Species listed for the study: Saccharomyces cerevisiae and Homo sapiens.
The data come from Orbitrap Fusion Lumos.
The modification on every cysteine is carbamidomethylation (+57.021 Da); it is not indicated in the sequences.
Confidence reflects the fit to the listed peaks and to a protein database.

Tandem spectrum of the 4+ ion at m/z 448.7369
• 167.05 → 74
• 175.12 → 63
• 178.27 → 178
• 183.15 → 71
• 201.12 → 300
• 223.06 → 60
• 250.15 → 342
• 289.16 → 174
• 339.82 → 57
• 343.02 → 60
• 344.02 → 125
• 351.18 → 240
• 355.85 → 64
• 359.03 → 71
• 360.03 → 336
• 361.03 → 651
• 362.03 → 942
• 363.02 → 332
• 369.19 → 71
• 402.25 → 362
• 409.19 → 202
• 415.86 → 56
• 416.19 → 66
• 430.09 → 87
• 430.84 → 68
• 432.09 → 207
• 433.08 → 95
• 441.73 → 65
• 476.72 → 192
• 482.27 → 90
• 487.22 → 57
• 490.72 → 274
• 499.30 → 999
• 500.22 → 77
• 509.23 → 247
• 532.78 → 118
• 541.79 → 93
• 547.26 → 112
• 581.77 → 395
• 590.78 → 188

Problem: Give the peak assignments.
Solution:
y1 +R 175.12
y2 +N 289.16
y3 +L 402.25
y4 +P 499.30
y4^2 250.15
b6^2 409.19
b7^2 +Y 490.72
b8^2 +I 547.26
b9^2 +S 590.78
y4-NH3 482.27
b7-H3PO4^2 441.73
b9-H3PO4^2 541.79
b9-H2O^2 581.77
int. IS 201.12

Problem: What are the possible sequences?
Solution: KRS[+79.9663]EVHYISIPLNR
Est. probability: 98%